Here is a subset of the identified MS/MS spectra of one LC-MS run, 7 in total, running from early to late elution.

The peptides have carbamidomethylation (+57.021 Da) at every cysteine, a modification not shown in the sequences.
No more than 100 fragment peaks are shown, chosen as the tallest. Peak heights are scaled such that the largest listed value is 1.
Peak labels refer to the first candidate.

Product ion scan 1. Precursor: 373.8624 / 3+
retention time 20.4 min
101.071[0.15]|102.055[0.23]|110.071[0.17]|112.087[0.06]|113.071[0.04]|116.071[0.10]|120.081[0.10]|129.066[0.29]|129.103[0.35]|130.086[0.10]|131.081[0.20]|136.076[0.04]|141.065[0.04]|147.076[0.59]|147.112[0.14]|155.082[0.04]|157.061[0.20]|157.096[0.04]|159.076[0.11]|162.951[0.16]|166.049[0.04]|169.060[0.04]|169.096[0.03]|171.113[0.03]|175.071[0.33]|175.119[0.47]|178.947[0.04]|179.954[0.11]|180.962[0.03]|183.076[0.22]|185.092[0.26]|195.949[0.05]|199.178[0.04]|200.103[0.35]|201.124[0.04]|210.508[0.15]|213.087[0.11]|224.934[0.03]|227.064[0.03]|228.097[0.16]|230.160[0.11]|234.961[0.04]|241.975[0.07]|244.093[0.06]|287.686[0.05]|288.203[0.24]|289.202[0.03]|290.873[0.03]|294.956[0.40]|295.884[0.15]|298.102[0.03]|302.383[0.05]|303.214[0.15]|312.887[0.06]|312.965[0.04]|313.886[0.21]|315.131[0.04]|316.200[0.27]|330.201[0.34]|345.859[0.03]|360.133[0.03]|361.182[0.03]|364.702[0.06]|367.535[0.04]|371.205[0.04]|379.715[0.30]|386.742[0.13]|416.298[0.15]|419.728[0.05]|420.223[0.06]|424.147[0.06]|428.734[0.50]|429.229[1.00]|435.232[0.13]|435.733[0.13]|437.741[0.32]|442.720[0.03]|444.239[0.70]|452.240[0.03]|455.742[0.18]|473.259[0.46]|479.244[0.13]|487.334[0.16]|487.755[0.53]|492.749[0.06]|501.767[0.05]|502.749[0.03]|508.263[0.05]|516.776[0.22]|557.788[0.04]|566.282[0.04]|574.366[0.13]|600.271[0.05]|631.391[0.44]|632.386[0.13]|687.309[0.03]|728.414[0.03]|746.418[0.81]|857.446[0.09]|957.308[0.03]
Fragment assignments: 175.119 y1 +R, 303.214 y2 +K, 416.298 y3 +L, 487.334 y4 +A, 574.366 y5 +S, 287.686 y5++, 631.391 y6 +G, 316.200 y6++, 746.418 y7 +N(deam), 437.741 y8++ +Q, 473.259 y9++ +A, 516.776 y10++ +S, 175.071 b2 +SS, 364.702 y7-H2O++, 857.446 y8-NH3, 428.734 y8-H2O++, 429.229 y8-NH3++, 508.263 y10-NH3++, 157.061 b2-H2O, 228.097 b3-H2O, 147.076 a2, 131.081 SA-CO internal, 141.065 SA-H2O internal, 159.076 SA internal, 200.103 AQ internal, 244.093 QN(deam) internal, 315.131 AQN(deam) internal, 101.071 immonium Q, 112.087 immonium R-NH3
Peptide candidates:
#1 SSAQN(deam)GSALKR	very strong
Theoretical neutral mass: 1118.5680 Da
Matched intensity: 49%

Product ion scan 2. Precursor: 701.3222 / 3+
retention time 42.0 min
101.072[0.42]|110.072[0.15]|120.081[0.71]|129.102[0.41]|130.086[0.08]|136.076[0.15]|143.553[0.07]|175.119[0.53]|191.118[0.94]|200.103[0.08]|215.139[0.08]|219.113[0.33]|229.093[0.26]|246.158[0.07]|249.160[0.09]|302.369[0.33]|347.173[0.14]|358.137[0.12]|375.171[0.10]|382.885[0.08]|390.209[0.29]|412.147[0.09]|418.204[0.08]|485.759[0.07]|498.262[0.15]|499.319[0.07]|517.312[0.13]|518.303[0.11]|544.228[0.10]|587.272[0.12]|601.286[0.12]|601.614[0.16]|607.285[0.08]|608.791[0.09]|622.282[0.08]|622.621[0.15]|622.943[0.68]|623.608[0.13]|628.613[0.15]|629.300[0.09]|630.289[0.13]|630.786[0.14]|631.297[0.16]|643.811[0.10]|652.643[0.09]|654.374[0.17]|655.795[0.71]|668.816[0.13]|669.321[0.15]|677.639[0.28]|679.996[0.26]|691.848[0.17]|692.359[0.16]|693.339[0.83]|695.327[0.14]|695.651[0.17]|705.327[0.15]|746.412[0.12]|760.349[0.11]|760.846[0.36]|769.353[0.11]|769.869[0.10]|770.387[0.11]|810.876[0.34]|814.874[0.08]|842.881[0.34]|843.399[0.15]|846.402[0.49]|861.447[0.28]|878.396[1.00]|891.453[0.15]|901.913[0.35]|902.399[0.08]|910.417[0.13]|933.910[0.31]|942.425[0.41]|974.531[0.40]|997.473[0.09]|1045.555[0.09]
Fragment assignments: 175.119 y1 +R, 246.158 y2 +A, 517.312 y5 +TLG, 654.374 y6 +H, 587.272 y10++, 655.795 y11++ +H, 705.327 y12++ +V, 769.353 y13++ +Q, 842.881 y14++ +M(ox), 878.396 y15++ +A, 942.425 y16++ +Q, 677.639 y17+++ +F, 219.113 b2 +AF, 347.173 b3 +Q, 418.204 b4 +A, 760.349 y13-H2O++, 760.846 y13-NH3++, 810.876 y14-CH4SO++, 846.402 y15-CH4SO++, 933.910 y16-NH3++, 191.118 a2, 695.327 parent-H2O+++, 695.651 parent-NH3+++, 200.103 QA internal, 215.139 TL internal, 375.171 M(ox)QV internal, 101.072 immonium Q, 110.072 immonium H, 120.081 immonium F
Peptide candidates:
#1 AFQAM(ox)QVHCNNMHTLGAR	very strong
Theoretical neutral mass: 2100.9404 Da
Matched intensity: 51%
Another precursor seems to contribute: NNEALDDLKSQR (2+, m/z 701.85): 229.093 b2, 358.137 b3, 390.209 y3, 518.303 y4, 746.412 y6, 861.447 y7, 974.531 y8

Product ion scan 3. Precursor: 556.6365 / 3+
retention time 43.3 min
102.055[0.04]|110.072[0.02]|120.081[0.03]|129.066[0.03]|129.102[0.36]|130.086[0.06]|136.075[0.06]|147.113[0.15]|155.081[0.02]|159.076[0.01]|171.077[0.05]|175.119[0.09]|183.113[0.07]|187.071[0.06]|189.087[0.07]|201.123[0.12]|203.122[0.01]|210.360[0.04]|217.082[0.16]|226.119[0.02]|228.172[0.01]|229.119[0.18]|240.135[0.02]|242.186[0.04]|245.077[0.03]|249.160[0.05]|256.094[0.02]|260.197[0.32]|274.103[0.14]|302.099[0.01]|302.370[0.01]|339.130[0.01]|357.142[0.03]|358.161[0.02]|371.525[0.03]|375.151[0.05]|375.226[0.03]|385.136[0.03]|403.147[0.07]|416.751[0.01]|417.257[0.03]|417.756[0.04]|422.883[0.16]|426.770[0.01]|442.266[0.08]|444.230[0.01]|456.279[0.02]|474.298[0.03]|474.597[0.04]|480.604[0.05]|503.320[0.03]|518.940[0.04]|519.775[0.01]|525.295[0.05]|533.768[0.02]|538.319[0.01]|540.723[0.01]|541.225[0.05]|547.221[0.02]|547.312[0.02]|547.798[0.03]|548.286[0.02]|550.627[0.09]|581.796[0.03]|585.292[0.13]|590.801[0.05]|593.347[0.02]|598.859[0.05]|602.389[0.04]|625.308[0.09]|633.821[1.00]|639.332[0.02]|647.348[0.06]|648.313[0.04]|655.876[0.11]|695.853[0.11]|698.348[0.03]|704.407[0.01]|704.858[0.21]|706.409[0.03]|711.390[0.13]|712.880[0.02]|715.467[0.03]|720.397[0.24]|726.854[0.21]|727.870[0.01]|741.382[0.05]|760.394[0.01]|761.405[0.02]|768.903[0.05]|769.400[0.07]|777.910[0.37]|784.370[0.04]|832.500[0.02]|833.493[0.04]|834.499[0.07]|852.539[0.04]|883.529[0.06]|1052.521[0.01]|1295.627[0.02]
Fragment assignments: 147.113 y1 +K, 260.197 y2 +L, 375.226 y3 +D, 503.320 y4 +K, 602.389 y5 +V, 715.467 y6 +L, 852.539 y7 +H, 426.770 y7++, 598.859 y10++ +SEK, 655.876 y11++ +N, 720.397 y12++ +E, 480.604 y12+++, 777.910 y13++ +D, 518.940 y13+++, 229.119 b2 +LD, 358.161 b3 +E, 533.768 b9++, 647.348 b11++ +VK, 704.858 b12++ +D, 761.405 b13++ +L, 129.102 y1-H2O, 130.086 y1-NH3, 242.186 y2-H2O, 711.390 y12-H2O++, 768.903 y13-H2O++, 769.400 y13-NH3++, 541.225 b5-H2O, 695.853 b12-H2O++, 201.123 a2, 102.055 immonium E, 110.072 immonium H
Peptide candidates:
#1 LDENSEKHLVKDLK	very strong
Theoretical neutral mass: 1666.8890 Da
Matched intensity: 44%

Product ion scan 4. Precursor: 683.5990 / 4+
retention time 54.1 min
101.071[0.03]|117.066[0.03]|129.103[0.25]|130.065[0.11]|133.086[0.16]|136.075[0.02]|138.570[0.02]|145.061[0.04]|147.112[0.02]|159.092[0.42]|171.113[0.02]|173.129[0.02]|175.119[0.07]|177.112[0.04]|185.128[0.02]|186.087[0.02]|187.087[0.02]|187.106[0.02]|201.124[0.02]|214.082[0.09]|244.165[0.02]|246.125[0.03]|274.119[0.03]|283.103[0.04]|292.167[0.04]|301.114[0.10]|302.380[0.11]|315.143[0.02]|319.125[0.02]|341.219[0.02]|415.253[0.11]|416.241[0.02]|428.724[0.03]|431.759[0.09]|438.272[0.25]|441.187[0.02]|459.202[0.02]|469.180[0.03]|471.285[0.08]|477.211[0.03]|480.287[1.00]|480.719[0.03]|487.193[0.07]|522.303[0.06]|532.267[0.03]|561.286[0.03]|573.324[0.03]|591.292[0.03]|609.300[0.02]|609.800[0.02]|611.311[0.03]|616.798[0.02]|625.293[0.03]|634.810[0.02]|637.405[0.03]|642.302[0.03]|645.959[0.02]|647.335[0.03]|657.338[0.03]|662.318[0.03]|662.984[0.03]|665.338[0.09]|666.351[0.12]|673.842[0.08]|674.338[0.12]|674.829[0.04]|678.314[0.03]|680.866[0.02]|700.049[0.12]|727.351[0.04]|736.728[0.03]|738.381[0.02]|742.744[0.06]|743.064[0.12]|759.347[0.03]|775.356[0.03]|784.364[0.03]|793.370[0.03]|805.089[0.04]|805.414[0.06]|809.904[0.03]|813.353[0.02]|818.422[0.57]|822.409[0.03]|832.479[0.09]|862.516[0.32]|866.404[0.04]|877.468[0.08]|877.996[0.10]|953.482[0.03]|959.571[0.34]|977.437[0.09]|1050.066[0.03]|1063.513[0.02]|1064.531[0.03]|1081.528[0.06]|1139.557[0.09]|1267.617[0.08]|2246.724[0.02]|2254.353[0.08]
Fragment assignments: 147.112 y1 +K, 244.165 y2 +P, 341.219 y3 +P, 171.113 y3++, 438.272 y4 +P, 637.405 y6 +AK, 862.516 y8 +PQ, 431.759 y8++, 959.571 y9 +P, 480.287 y9++, 573.324 y10++ +W, 680.866 y13++ +GAS, 877.468 y17++, 666.351 y19+++ +SR, 700.049 y20+++ +T, 742.744 y21+++ +Q, 647.335 y24++++ +SSW, 145.061 b2 +GS, 319.125 b4 +SS, 977.437 b9, 793.370 b16++, 129.103 y1-H2O, 214.082 b3-H2O, 301.114 b4-H2O, 487.193 b5-H2O, 480.719 b9-NH3++, 784.364 b16-H2O++, 117.066 a2, 186.087 QG internal, 246.125 SW-CO internal, 274.119 SW internal, 292.167 PPP internal, 315.143 WQ internal, 522.303 PPQAK internal, 101.071 immonium Q, 159.092 immonium W
Peptide candidates:
#1 GSSSWQTSRPPAQGASWPPQAKPPPK isolated at M+1	strong
Theoretical neutral mass: 2729.3674 Da
Matched intensity: 54%

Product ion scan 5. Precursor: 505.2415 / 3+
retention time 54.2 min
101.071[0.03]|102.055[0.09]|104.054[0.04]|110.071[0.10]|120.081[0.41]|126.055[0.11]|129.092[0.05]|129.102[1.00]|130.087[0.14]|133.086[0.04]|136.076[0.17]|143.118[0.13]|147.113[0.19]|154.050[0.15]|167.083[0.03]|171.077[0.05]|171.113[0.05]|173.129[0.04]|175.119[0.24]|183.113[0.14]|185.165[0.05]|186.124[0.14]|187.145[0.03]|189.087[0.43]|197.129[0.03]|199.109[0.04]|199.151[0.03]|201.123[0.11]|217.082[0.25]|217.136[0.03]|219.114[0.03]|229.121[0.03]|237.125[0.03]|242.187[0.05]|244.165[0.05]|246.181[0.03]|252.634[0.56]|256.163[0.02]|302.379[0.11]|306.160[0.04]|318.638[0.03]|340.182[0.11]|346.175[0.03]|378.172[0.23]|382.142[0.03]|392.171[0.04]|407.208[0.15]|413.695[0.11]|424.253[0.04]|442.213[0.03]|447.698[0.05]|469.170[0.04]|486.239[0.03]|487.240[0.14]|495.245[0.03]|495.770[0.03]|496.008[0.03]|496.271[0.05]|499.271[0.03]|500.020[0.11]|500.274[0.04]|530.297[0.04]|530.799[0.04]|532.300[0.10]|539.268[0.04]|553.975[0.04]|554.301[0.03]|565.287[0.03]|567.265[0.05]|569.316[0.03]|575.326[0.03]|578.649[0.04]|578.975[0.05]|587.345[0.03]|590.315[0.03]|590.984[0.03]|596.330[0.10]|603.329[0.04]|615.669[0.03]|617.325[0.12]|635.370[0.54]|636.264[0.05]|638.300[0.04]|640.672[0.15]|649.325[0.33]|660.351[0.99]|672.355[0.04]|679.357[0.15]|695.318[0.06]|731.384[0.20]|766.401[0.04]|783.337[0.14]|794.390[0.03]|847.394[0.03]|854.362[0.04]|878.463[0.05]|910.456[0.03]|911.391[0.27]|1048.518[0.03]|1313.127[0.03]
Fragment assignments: 175.119 y1 +R, 306.160 y2 +M, 407.208 y3 +T, 252.634 y4++ +P, 603.329 y5 +V, 660.351 y6 +G, 731.384 y7 +A, 878.463 y8 +F, 649.325 y12++, 217.082 b2 +SE, 636.264 b6, 318.638 b6++, 783.337 b7 +F, 392.171 b7++, 854.362 b8 +A, 911.391 b9 +G, 487.240 y4-NH3, 617.325 y12-CH4SO++, 847.394 b9-CH4SO, 189.087 a2, 171.113 PT-CO internal, 186.124 GK internal, 197.129 VP internal, 199.109 PT internal, 219.114 FA internal, 382.142 SM(ox)F internal, 102.055 immonium E, 104.054 immonium M, 120.081 immonium F
Peptide candidates:
#1 SEGKSM(ox)FAGVPTMR	very strong
Theoretical neutral mass: 1512.7065 Da
Matched intensity: 46%

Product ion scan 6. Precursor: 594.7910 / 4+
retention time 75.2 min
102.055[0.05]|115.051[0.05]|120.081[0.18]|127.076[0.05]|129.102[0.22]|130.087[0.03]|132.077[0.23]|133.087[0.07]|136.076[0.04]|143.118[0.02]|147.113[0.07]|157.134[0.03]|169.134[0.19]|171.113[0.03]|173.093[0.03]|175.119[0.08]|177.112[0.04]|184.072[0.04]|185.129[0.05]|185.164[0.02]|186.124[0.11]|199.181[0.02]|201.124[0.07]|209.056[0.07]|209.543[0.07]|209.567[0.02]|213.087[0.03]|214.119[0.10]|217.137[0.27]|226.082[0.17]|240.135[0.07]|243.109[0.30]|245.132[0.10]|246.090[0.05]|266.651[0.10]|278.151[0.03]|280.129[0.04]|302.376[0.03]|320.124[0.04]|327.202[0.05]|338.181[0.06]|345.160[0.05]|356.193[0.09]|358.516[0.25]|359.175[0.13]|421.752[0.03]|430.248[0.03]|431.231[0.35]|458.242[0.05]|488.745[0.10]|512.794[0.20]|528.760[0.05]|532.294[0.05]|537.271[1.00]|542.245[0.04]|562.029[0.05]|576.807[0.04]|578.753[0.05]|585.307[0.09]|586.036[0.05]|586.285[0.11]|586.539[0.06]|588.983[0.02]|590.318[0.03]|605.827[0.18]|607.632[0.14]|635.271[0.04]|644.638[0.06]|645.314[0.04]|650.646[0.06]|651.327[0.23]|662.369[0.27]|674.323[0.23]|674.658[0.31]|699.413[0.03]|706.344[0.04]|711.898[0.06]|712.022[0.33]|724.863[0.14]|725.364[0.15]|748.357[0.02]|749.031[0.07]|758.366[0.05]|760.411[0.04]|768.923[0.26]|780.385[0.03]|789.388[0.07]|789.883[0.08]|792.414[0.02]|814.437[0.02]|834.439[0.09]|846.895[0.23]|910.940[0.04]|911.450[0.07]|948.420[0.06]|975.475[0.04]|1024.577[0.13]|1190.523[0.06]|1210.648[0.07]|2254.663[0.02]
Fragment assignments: 175.119 y1 +R, 532.294 y4 +NSR, 266.651 y4++, 431.231 y7++ +LTD, 488.745 y8++ +D, 537.271 y9++ +P, 358.516 y9+++, 651.327 y11++ +DI, 724.863 y12++ +F, 789.388 y13++ +E, 846.895 y14++ +D, 910.940 y15++ +K, 607.632 y15+++, 650.646 y16+++ +E, 674.323 y17+++ +A, 712.022 y18+++ +L, 243.109 b2 +NQ, 356.193 b3 +L, 1190.523 b10, 528.760 y9-NH3++, 780.385 y13-H2O++, 226.082 b2-NH3, 338.181 b3-H2O, 157.134 LA-CO internal, 185.129 LA internal, 213.087 PD internal, 542.245 PDLTD internal, 102.055 immonium E, 120.081 immonium F, 674.658 y17+++ iso1, 725.364 y12++ iso1, 789.883 y13++ iso1, 911.450 y15++ iso1
Peptide candidates:
#1 NQLAEKDEFDIPDLTDNSRR	very strong
Theoretical neutral mass: 2375.1353 Da
Matched intensity: 52%

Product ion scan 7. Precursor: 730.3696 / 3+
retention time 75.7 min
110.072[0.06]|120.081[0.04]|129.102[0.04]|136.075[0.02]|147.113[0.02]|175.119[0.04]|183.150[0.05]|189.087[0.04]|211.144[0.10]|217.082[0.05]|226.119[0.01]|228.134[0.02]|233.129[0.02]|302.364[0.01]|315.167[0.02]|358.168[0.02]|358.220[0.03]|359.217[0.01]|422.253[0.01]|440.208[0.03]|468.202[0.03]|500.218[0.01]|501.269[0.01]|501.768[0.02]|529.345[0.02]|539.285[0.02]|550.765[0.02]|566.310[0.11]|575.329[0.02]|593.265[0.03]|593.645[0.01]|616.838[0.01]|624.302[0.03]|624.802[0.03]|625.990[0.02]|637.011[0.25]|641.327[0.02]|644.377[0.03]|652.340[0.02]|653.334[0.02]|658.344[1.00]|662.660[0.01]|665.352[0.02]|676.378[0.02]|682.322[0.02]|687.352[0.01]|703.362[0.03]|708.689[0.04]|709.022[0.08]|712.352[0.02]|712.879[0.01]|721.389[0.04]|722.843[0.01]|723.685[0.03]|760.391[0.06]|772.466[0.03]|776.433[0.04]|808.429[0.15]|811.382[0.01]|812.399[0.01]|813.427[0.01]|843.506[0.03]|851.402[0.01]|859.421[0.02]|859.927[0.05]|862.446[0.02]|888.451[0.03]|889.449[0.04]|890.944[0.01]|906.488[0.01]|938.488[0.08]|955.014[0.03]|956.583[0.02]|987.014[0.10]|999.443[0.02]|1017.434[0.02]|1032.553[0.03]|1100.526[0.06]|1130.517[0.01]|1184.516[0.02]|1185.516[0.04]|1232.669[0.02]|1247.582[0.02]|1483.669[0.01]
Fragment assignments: 175.119 y1 +R, 529.345 y4 +LIQ, 644.377 y5 +D, 772.466 y6 +K, 843.506 y7 +A, 422.253 y7++, 956.583 y8 +L, 808.429 y14++, 938.488 y16++ +PY, 625.990 y16+++, 987.014 y17++ +P, 658.344 y17+++, 217.082 b2 +SE, 776.433 y14-CH4SO++, 906.488 y16-CH4SO++, 955.014 y17-CH4SO++, 189.087 a2, 136.075 immonium Y
Peptide candidates:
#1 SEPPYPQEM(ox)SALAKDLIQR	very strong
Theoretical neutral mass: 2188.0834 Da
Matched intensity: 46%

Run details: organism=Homo sapiens. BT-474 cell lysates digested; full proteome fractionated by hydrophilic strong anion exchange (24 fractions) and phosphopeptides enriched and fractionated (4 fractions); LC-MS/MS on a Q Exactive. The sample was digested using trypsin. Fragmented by HCD.